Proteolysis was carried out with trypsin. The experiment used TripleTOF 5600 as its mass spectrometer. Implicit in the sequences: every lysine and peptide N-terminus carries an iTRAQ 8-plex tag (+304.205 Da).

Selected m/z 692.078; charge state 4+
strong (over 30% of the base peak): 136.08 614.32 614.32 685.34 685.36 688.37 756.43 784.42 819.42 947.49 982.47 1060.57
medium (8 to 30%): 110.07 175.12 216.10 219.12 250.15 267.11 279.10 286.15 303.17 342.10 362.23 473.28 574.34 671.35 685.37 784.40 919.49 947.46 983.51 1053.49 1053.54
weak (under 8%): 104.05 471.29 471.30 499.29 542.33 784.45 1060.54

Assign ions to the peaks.
104.05 immonium M, 110.07 immonium H, 136.08 immonium Y, 175.12 y1, 216.10 int NT, 250.15 b2 2+, 279.10 int YD, 286.15 y2-NH3, 303.17 y2, 362.23 b1, 471.30 a2, 473.28 y4, 499.29 b2, 574.34 y5, 614.32 b3, 671.35 y6-NH3, 685.36 b4, 688.37 y6, 756.43 a5, 784.42 b5, 819.42 y7, 919.49 a6, 947.49 b6, 982.47 y8, 1053.49 y9, 1060.57 b7

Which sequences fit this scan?
#1 GHDAVYIMYDNEAYMNTGIQR: very high

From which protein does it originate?
2-ketoisovalerate ferredoxin oxidoreductase (TEU_01670, A0A097QRP3), residues 129 to 149.

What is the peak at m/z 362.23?
That peak, m/z 362.23, is b1: the first residue (G), charge 1+.